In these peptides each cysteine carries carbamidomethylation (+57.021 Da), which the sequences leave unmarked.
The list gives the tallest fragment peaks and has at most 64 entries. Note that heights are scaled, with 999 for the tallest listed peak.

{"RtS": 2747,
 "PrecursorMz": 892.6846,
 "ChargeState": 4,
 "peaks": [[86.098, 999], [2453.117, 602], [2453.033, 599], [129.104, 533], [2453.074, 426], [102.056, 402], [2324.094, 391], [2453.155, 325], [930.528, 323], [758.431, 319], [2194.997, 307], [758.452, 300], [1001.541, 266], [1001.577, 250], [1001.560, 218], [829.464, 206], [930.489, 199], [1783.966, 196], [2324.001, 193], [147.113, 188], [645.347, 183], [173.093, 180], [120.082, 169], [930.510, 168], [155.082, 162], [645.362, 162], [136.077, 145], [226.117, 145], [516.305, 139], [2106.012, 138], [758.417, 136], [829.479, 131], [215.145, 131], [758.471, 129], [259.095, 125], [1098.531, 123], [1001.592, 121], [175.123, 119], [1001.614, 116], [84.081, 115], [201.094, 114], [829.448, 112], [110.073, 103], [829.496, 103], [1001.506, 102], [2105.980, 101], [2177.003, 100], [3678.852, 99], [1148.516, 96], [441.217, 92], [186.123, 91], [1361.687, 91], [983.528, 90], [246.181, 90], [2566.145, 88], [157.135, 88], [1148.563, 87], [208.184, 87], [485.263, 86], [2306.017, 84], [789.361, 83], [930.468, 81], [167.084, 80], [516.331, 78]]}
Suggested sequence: YGKPAGSQPFDFVFHGGSGSTAEEIATALENGVVK
Certainty: 90%
Modified residues: none
Calculated monoisotopic mass: 3566.7318 Da
Matched intensity: 36%
Backbone bonds with an ion: 10 of 34
Measured neutral mass: 3566.709 Da
What each peak is: 147.113 = y1, 246.181 = y2, 516.305 = y5, 645.362 = y6, 758.431 = y7, 829.479 = y8, 930.528 = y9, 1001.560 = y10, 1148.516 = b11, 1098.531 = b22++, 129.104 = y1-H2O, 226.117 = int PAG, 84.081 = imm K-NH3, 86.098 = imm L/I, 102.056 = imm E, 110.073 = imm H, 120.082 = imm F, 136.077 = imm Y

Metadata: The sample analysed here came from Streptomyces globisporus. Mycelium sonicated in ammonium bicarbonate, TCA/acetone precipitation, DTT reduction, iodoacetamide alkylation, trypsin/LysC digestion; microflow C18 LC (90 min gradient) on a TripleTOF 5600, positive ESI, data-dependent acquisition. Recorded for this sample: material: mycelium; setting: rhizosphere isolate of wild medicinal plants; medium: ISP-4 broth; time: 3 days growth; extract: intracellular proteins, tryptic digest. Cleavage enzyme: trypsin. MS instrument: TripleTOF 5600.